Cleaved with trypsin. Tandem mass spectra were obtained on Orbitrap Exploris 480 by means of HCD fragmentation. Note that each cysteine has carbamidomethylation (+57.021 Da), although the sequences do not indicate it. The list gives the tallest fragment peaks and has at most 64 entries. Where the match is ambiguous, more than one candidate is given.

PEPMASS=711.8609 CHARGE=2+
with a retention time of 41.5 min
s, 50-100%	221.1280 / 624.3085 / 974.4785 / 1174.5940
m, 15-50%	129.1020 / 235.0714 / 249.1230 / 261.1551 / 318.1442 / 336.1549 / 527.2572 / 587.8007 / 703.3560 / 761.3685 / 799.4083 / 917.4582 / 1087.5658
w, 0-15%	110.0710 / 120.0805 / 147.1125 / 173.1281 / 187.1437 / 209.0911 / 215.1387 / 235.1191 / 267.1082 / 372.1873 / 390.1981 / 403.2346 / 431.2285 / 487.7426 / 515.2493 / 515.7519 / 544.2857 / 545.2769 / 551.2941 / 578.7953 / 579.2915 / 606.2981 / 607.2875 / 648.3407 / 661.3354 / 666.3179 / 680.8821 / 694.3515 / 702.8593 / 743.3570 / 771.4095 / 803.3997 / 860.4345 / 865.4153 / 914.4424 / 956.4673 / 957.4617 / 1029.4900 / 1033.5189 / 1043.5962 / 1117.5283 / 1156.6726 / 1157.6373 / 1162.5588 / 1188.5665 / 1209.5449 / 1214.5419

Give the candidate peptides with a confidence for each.
- TFSIGGVHPHENK 99%

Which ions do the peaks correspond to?
y_1+: 147.1125
y_2+: 261.1551
y_3+: 390.1981
y_4+: 527.2572
y_5+: 624.3085
y_6+: 761.3685
y_7+: 860.4345
y_8+: 917.4582
y_9+: 974.4785
y_9++: 487.7426
y_10+: 1087.5658
y_10++: 544.2857
y_11+: 1174.5940
y_11++: 587.8007
y_12++: 661.3354
b_2+: 249.1230
b_3+: 336.1549
b_8+: 799.4083
b_10+: 1033.5189
b_11+: 1162.5588
y_1-H2O+: 129.1020
y_3-H2O+: 372.1873
y_5-H2O+: 606.2981
y_5-NH3+: 607.2875
y_6-H2O+: 743.3570
y_9-H2O+: 956.4673
y_11-H2O++: 578.7953
y_11-NH3++: 579.2915
b_3-H2O+: 318.1442
b_4-H2O+: 431.2285
a_2+: 221.1280
a_8+: 771.4095
precursor-H2O++: 702.8593
int(HP): 235.1191
int(HE): 267.1082
H immonium: 110.0710
F immonium: 120.0805
precursor-H2O++ iso1: 703.3560

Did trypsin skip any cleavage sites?
No.

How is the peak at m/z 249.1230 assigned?
It is b_2+ at m/z 249.1230: the first 2 residues (TF), charge 1+.

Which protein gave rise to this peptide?
Ion-translocating oxidoreductase complex subunit C (rnfC, Q8AA47, Bacteroides thetaiotaomicron), residues 4 to 16 (other genes whose proteins hold it: 3).

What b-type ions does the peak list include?
b2, b3, b8, b10 and b11.